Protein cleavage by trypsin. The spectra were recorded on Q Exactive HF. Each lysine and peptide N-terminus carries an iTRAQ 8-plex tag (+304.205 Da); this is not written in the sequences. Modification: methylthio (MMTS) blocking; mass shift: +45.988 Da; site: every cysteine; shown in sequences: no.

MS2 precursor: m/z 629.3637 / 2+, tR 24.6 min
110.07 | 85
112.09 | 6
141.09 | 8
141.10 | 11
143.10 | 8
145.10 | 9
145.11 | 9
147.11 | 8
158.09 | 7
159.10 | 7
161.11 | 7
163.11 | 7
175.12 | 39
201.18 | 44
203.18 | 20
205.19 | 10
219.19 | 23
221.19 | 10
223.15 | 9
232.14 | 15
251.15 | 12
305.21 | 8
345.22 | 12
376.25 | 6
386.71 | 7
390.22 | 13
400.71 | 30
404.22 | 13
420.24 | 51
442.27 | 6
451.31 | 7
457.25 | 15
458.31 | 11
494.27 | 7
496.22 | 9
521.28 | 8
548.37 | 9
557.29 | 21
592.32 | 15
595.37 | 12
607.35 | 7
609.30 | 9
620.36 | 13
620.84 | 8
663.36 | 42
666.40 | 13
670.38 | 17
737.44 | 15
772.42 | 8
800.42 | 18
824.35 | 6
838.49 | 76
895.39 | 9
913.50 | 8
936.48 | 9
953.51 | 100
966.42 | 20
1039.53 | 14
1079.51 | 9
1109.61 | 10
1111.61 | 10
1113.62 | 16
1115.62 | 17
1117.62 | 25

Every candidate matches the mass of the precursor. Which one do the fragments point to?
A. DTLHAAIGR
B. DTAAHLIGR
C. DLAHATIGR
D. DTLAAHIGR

The answer is B. Count the b and y ions that match: 9 for A, 16 for B, 7 for C and 9 for D.

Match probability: 99%
Assigned peaks:
y(1): 175.12
y(2): 232.14
y(3): 345.22
y(4): 458.31
y(5): 595.37
y(6): 666.40
y(7): 737.44
y(8): 838.49
b(1): 420.24
b(2): 521.28
b(3): 592.32
b(4): 663.36
b(5): 800.42
b(5) 2+: 400.71
b(6): 913.50
b(6) 2+: 457.25
y(1)-NH3: 158.09
a(5): 772.42
parent-H2O 2+: 620.36
internal HL-CO: 223.15
internal HL: 251.15
H immonium: 110.07
R-NH3 immonium: 112.09
whole tag: 305.21
Apparently also in the isolation window: HDLHIAAYGEGNER, 3+, precursor 629.32. Ions: b(2) 557.29, b(3) 670.38, y(7) 824.35, y(8) 895.39, y(9) 966.42, y(10) 1079.51